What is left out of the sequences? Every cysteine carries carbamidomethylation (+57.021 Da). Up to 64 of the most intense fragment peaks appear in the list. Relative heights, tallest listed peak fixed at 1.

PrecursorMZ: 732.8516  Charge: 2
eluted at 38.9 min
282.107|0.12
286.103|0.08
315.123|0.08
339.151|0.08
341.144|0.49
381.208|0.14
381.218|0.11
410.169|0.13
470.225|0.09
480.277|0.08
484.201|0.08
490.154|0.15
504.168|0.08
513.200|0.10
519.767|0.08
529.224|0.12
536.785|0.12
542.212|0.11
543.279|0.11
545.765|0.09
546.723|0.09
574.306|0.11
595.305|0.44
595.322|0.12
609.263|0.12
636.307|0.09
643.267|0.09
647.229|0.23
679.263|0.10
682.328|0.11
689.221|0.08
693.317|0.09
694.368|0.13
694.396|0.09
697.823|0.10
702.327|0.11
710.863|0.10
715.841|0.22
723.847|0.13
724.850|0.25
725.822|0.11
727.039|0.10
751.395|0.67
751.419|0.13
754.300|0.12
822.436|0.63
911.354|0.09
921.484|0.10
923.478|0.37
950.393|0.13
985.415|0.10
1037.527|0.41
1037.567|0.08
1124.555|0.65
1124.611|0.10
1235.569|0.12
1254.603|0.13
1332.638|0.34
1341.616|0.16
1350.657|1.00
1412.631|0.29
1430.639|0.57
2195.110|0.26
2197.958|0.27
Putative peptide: NPESNTAGVDVFSK (0.99)
Modifications: none
Elemental formula: C62H97N17O24
Monoisotopic mass: 1463.6892 Da
Precursor error: -0.4 ppm
Peaks accounted for: [(381.22, "y3"), (480.28, "y4"), (595.31, "y5"), (694.37, "y6"), (751.40, "y7"), (822.44, "y8"), (923.48, "y9"), (1037.53, "y10"), (1124.56, "y11"), (1350.66, "y13"), (341.14, "b3"), (542.21, "b5"), (643.27, "b6"), (985.42, "b10"), (1235.57, "y12-H2O"), (1332.64, "y13-H2O"), (410.17, "b4-H2O"), (754.30, "b8-NH3"), (723.85, "precursor-H2O(2+)"), (529.22, "internal PESNT")]

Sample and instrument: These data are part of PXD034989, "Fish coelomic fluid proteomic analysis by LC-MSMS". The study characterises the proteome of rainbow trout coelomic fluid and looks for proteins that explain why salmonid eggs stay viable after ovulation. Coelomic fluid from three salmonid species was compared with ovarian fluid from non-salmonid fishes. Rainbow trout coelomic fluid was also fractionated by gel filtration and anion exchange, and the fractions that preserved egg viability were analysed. Protease: trypsin. Run on timsTOF Pro.